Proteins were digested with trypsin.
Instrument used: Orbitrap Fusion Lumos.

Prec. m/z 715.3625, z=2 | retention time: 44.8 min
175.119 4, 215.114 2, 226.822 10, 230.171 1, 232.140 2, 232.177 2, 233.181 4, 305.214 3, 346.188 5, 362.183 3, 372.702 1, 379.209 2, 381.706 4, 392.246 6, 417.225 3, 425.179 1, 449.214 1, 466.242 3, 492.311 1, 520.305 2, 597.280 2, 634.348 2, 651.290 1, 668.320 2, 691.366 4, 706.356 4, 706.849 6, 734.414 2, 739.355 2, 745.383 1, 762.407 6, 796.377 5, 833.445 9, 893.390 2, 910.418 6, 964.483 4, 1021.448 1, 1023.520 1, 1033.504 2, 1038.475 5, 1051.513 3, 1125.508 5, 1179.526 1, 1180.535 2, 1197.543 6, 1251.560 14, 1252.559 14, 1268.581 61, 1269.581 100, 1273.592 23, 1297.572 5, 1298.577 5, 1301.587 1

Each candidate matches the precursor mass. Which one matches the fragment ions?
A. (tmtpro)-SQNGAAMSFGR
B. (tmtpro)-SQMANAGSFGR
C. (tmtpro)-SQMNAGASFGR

Answer: A, (tmtpro)-SQNGAAMSFGR. The number of matched b and y ions is 18 for A, 10 for B and 10 for C.

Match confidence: 0.99
What each peak is: 833.445 is b6, 762.407 is b5, 706.849 is precursor-NH3++, 910.418 is y9, 392.246 is b1, 796.377 is y8, 1038.475 is y10, 706.356 is precursor-H2O++, 964.483 is b7, 175.119 is y1, 691.366 is b4, 466.242 is y4, 1051.513 is b8, 362.183 is y3-NH3, 305.214 is intact tag, 597.280 is y5, 668.320 is y6, 215.114 is y2-NH3, 893.390 is y9-NH3, 520.305 is b2, 634.348 is b3, 739.355 is y7, 379.209 is y3, 1033.504 is b8-H2O, 734.414 is a5, 232.140 is y2, 1021.448 is y10-NH3, 449.214 is y4-NH3, 1023.520 is a8, 745.383 is b5-NH3, 492.311 is a2, 651.290 is y6-NH3